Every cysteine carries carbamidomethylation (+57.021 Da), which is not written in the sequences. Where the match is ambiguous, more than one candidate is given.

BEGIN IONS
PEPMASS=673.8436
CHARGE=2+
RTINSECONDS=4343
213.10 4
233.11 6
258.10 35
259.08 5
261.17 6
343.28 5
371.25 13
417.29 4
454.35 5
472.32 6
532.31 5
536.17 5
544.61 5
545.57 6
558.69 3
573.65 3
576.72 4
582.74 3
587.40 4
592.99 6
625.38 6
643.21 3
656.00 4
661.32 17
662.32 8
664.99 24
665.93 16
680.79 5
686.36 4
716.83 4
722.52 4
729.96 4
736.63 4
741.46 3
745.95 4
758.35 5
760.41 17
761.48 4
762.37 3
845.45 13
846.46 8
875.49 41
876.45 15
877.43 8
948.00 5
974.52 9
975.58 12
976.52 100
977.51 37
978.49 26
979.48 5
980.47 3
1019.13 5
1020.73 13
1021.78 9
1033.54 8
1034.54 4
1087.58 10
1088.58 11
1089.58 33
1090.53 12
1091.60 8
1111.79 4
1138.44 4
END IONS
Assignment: SGLLTDVEDQAAK
Confidence: confident, 99%
Lower-ranked matches: none close
Mods: none
Chemical formula: C56H95N15O23
Calculated mass: 1345.6725 Da
Protein: Lysine-specific demethylase RSBN1L (RSBN1L, Q6PCB5)
Protein positions: 281-293
Species: Homo sapiens
Neutral mass: 1345.673 Da
Peptide ends: one end was not made by the enzyme
Order taken from the database: S1-L3, Q10-K13
Assignments: [(258.10, "b3"), (343.28, "a4"), (371.25, "b4"), (417.29, "y4"), (454.35, "b5-H2O"), (472.32, "b5"), (532.31, "y5"), (587.40, "b6"), (661.32, "y6"), (662.32, "y6 isotope"), (664.99, "prec-H2O++"), (686.36, "b7"), (760.41, "y7"), (761.48, "y7 isotope"), (875.49, "y8"), (876.45, "y8 isotope"), (976.52, "y9"), (977.51, "y9 isotope"), (1089.58, "y10"), (1090.53, "y10 isotope")]

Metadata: The biological source of the sample is Homo sapiens. Digest: trypsin. Spectra were acquired by CID fragmentation; the instrument was Orbitrap Fusion. Fragments were measured at unit resolution, so match them within 0.5 m/z.